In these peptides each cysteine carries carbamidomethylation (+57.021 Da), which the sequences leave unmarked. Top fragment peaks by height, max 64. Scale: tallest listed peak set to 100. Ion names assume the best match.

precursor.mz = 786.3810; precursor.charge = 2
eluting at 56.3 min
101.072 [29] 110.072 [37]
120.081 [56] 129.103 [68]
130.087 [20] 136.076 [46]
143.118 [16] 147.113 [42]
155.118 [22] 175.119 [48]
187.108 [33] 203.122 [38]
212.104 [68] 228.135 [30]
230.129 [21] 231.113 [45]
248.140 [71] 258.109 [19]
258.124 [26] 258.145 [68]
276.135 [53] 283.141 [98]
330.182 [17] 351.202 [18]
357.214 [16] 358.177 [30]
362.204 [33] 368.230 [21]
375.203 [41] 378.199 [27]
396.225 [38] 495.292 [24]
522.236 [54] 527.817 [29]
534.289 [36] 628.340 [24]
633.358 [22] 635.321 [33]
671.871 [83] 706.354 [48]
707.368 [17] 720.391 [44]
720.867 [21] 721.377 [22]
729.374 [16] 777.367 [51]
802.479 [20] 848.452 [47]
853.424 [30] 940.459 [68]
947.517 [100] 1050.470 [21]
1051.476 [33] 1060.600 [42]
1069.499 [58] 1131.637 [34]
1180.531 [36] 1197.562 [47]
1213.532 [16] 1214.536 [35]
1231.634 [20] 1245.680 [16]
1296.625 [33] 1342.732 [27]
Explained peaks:
y1 +K 147.113
y3 +SQ 362.204
y4 +C 522.236
y5 +L 635.321
y6 +A 706.354
y7 +F 853.424
y8 +S 940.459
y9 +E 1069.499
y10 +Q 1197.562
y11 +V 1296.625
b2 +QF 276.135
b3 +V 375.203
y1-H2O 129.103
y1-NH3 130.087
y2-NH3 258.145
y10-NH3 1180.531
b2-H2O 258.124
b3-NH3 358.177
a1 101.072
a2 248.140
Imm-F 120.081
Leading candidate: QFVQESFALCSQK
Estimated confidence: confident
Other possibilities: none in contention
Formula: C69H106N18O22S; Share of listed intensity explained: 39%; Source protein: Cell growth regulator with RING finger domain protein 1 (CGRRF1, Q99675); Species: Homo sapiens; Neutral mass: 1570.747 Da; Stretches of unproven order: Q1-F2, S11-Q12

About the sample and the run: Sampled organism(s): Homo sapiens. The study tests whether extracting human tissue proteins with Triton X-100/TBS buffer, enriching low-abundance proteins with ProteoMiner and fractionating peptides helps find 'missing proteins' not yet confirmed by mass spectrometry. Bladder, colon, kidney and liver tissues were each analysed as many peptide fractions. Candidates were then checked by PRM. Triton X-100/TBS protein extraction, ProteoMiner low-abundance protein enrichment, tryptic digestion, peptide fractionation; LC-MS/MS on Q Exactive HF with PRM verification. Experimental condition: material: kidney tissue; method: LC-MS/MS, Q Exactive HF. Protein cleavage by trypsin. Fragmentation was carried out by HCD.